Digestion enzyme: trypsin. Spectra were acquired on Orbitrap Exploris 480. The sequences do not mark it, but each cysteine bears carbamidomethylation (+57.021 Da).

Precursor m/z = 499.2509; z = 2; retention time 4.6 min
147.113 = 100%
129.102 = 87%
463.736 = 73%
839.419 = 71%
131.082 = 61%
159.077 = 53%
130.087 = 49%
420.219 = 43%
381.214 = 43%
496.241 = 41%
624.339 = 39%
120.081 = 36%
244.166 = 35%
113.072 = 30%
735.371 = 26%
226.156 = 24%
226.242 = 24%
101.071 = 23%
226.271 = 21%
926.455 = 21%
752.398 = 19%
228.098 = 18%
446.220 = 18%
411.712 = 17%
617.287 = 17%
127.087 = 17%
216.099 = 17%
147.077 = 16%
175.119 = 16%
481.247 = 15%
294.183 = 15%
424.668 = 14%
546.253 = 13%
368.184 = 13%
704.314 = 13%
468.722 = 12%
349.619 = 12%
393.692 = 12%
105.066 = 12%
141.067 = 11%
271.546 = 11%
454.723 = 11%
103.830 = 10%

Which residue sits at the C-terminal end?
Lysine [K].

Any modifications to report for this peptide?
No modifications to list.

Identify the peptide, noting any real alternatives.
ASSQKDSFK [secure]

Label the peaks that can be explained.
147.113 y_1, 129.102 y_1-H2O, 463.736 y_8 2+, 839.419 y_7, 131.082 a_2, 159.077 b_2, 130.087 y_1-NH3, 420.219 y_7 2+, 381.214 y_3, 496.241 y_4, 624.339 y_5, 120.081 imm. F, 735.371 y_6-NH3, 101.071 imm. Q, 926.455 y_8, 752.398 y_6, 228.098 b_3-H2O, 617.287 b_6, 216.099 SQ internal, 294.183 y_2, 368.184 y_6-NH3 2+, 704.314 b_7, 141.067 b_2-H2O, 454.723 y_8-H2O 2+

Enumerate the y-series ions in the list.
y1, y2, y3, y4, y5, y6, y7 and y8.

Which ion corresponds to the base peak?
The peak at m/z 147.113 is assigned to y_1, which represents the last residue (K), charge 1+.

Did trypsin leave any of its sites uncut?
1: after K5.

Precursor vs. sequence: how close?
Calculated m/z: 499.2511; error: -0.4 ppm.